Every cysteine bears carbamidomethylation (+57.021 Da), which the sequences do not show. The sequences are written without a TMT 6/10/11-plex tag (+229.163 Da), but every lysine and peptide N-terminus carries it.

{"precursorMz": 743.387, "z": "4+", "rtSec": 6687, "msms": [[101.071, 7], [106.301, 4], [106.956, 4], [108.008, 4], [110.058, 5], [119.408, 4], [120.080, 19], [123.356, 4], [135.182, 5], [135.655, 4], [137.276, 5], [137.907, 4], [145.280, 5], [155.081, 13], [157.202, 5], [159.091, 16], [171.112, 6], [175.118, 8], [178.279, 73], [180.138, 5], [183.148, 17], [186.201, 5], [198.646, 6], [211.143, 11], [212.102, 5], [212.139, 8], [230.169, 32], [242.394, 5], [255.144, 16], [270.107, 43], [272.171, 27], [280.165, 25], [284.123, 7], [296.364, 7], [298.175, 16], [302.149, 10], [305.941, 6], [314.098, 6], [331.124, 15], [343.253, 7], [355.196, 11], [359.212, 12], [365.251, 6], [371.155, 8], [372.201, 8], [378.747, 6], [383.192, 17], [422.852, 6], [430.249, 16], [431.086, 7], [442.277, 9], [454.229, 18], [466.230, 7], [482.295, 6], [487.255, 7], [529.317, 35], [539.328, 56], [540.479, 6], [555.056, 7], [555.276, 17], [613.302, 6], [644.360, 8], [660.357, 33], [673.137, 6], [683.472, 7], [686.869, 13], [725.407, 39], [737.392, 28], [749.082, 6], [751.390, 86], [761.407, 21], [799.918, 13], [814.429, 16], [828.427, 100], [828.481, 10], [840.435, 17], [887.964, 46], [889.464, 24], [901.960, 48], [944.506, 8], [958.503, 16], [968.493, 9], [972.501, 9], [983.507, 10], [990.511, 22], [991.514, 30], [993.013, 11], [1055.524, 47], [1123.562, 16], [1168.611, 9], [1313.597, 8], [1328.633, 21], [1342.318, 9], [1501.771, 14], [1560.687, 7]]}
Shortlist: {"LFWNRPSGGAGEPGFISQDWPGLPR": "very strong"}
Modifications: only the fixed ones | Elemental formula: C135[13C]4H201N36[15N]O36 | Calculated monoisotopic mass: 2969.5140 Da | Cleavages seen: 14 of 24 | Protein: Homeobox protein SEBOX (VTN, A0A8I3N567) | Position in protein: 313-337 | Neutral mass: 2969.519 Da
Interpreted peaks: {"Imm-Q": 101.071, "Imm-F": 120.080, "Imm-W": 159.091, "y1": 175.118, "cleaved tag": 230.169, "y2-NH3": 255.144, "y2": 272.171, "GEP internal": 284.123, "PGF internal": 302.149, "SQD internal": 331.124, "b1": 343.253, "y4": 442.277, "y5": 539.328, "b11^2+": 686.869, "y6": 725.407, "b12^2+": 751.390, "b13^2+": 799.918, "b14^2+": 828.427, "y7": 840.435, "b15^2+": 901.960, "b16^2+": 958.503, "y8": 968.493, "b17-H2O^2+": 993.013, "y9": 1055.524, "b19^2+": 1123.562, "y10": 1168.611, "b12": 1501.771}

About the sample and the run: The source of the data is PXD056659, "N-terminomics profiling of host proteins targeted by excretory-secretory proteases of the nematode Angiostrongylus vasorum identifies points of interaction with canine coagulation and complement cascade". Species listed for the study: Canis lupus familiaris and Angiostrongylus vasorum. Sample details: material: serum; health: healthy; tmt channels: Angiostrongylus vasorum ESP-treated and PBS control, 5 dogs each; extract: post-polymer N-terminal peptides (TAILS). Digestion was done with trypsin. Fragmentation by HCD; spectra measured on Orbitrap Fusion Lumos.